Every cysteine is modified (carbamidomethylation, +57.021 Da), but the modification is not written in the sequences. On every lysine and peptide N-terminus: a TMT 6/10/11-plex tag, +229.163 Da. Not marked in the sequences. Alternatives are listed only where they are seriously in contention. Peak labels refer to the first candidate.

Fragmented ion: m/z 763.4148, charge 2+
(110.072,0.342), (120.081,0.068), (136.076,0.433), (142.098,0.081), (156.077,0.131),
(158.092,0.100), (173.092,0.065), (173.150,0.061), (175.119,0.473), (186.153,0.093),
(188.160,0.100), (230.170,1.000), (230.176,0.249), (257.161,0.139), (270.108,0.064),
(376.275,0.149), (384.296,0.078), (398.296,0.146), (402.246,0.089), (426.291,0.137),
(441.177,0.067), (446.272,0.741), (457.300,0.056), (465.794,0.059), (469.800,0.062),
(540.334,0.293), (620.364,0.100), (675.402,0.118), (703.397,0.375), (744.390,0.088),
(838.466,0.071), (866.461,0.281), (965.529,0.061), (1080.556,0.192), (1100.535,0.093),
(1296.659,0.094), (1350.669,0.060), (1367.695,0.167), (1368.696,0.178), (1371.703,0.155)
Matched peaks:
- Y immonium, 136.076
- y(1)-NH3+, 158.092
- internal-TA, 173.092
- y(1)+, 175.119
- tag ion, 230.170
- y(2)-NH3+, 257.161
- a(2)+, 398.296
- b(2)+, 426.291
- internal-NYY, 441.177
- y(4)+, 446.272
- b(3)+, 540.334
- a(4)+, 675.402
- b(4)+, 703.397
- a(5)+, 838.466
- b(5)+, 866.461
- b(6)+, 965.529
- b(7)+, 1080.556
- y(9)+, 1100.535
Top candidate: PVNYYVDTAVR (prob. 0.99)
Modified residues: only the fixed ones
Chemical formula: C67[13C]4H109N16[15N]O20
Bond coverage: 7 of 10
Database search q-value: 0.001
Protein match: Small ribosomal subunit protein uS3 (RPS3, P23396)
Protein positions: 163-173
Protein's organism: Homo sapiens
Observed mass: 1524.815 Da
Cleavage: one end was not made by the enzyme
Residues the ladder does not order: P1-V2, T8-V10

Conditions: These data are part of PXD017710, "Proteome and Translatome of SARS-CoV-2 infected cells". The sample derives from Homo sapiens. Conditions of this sample: run type: fraction series; material: cells; fraction: 3. The peptides result from digestion with trypsin. Which instrument and fragmentation? Q Exactive HF and HCD.